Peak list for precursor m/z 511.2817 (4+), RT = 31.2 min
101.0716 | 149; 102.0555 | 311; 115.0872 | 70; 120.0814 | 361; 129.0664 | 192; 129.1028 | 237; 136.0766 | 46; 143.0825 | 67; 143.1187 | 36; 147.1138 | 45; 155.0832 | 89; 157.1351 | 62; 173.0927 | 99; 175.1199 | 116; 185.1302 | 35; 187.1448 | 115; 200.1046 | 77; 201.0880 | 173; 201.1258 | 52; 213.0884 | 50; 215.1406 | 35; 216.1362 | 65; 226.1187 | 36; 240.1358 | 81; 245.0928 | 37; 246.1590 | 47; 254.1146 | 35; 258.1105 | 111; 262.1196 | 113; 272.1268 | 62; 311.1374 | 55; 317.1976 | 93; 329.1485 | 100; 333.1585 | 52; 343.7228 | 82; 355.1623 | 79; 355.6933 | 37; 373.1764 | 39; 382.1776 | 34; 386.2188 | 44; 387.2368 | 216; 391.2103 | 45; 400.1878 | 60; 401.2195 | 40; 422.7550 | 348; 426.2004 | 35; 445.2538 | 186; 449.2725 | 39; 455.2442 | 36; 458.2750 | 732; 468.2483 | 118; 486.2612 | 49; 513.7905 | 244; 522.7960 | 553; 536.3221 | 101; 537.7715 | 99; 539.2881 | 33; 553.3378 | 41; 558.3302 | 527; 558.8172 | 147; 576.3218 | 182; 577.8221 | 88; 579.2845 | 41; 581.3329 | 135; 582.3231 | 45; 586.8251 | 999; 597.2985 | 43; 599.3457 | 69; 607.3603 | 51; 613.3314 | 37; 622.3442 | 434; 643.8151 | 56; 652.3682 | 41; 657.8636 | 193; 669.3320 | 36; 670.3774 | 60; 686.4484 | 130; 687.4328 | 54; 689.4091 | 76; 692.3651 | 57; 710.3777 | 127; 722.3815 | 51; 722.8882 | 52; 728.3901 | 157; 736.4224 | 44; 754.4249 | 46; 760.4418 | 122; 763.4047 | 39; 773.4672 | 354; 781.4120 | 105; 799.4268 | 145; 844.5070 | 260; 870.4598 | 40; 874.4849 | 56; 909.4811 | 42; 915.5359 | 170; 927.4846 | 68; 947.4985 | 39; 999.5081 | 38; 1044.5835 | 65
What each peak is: 175.1199 y1 +R | 246.1590 y2 +A | 317.1976 y3 +A | 445.2538 y4 +Q | 558.3302 y5 +L | 343.7228 y6 2+ +K | 773.4672 y7 +S | 387.2368 y7 2+ | 844.5070 y8 +A | 422.7550 y8 2+ | 915.5359 y9 +A | 458.2750 y9 2+ | 1044.5835 y10 +E | 522.7960 y10 2+ | 586.8251 y12 2+ +GA | 622.3442 y13 2+ +A | 657.8636 y14 2+ +A | 722.3815 y15 2+ +E | 373.1764 b3 +EKD | 486.2612 b4 +L | 599.3457 b5 +L | 728.3901 b6 +E | 799.4268 b7 +A | 870.4598 b8 +A | 927.4846 b9 +G | 449.2725 y9-H2O 2+ | 513.7905 y10-H2O 2+ | 577.8221 y12-H2O 2+ | 613.3314 y13-H2O 2+ | 240.1358 b2-H2O | 355.1623 b3-H2O | 468.2483 b4-H2O | 581.3329 b5-H2O | 582.3231 b5-NH3 | 710.3777 b6-H2O | 355.6933 b6-H2O 2+ | 781.4120 b7-H2O | 391.2103 b7-H2O 2+ | 909.4811 b9-H2O | 455.2442 b9-H2O 2+ | 102.0555 a1 | 115.0872 AA-CO internal | 129.0664 AG internal | 143.0825 AA internal | 173.0927 EA-CO internal | 200.1046 QA internal | 201.0880 EA internal | 216.1362 SK internal | 254.1146 EAA-H2O internal | 258.1105 GAE internal | 272.1268 EAA internal | 329.1485 EAAG internal | 101.0716 Q immonium | 722.8882 y15 2+ iso1
Matches:
1. EKDLLEAAGAEAASKLQAAR | very high
Modifications: none | Calculated monoisotopic mass: 2041.0804 Da | Error: +8.5 ppm | Backbone bonds with an ion: 17 of 19 | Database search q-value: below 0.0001

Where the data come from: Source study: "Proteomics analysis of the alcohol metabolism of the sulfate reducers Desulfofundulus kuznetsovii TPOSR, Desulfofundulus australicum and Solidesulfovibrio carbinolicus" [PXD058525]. The sample: material: cells; genotype: wild type; treatment: electron donor: methanol; dose: 20 mM; medium: sulfate basal medium with cobalt and vitamin B12; time: mid-exponential phase. Cleaved with trypsin. Mass spectrometer: Orbitrap Exploris 480. Fragmentation method: HCD.